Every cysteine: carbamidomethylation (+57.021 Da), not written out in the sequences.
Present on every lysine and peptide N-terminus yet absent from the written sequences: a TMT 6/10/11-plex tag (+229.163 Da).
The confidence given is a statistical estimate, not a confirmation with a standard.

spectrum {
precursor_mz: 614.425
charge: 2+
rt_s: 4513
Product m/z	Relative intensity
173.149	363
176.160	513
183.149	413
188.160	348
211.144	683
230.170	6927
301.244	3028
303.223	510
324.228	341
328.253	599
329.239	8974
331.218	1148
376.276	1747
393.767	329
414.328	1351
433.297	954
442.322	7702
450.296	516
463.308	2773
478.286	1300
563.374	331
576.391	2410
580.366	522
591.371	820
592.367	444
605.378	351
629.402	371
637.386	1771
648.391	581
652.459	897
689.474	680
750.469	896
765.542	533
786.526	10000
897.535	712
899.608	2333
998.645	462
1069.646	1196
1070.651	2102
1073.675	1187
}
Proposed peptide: VIPLISK (confidence 45%); else VIPLLSK (confidence 45%); else VIPIISK (confidence 5%)
Ion assignments (best match):
183.15 internal-IP-CO
211.14 internal-IP
230.17 whole tag
301.24 a1
324.23 internal-IPL
329.24 b1
376.28 y1
393.77 y5++
414.33 a2
442.32 b2
463.31 y2
576.39 y3
652.46 b4
689.47 y4
765.54 b5
786.53 y5
899.61 y6

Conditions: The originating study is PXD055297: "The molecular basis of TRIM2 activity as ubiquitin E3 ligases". The study covers Homo sapiens and Mus musculus. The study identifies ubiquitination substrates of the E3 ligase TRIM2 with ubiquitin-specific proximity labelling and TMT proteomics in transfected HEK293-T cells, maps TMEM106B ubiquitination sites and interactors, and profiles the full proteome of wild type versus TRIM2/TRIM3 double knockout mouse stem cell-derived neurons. Experimental condition: method: TMT isobaric labelling, high pH reversed-phase fractionation, nanoLC-MS/MS DDA; fraction: fraction 7. Digestion was done with trypsin. Dissociation method: HCD.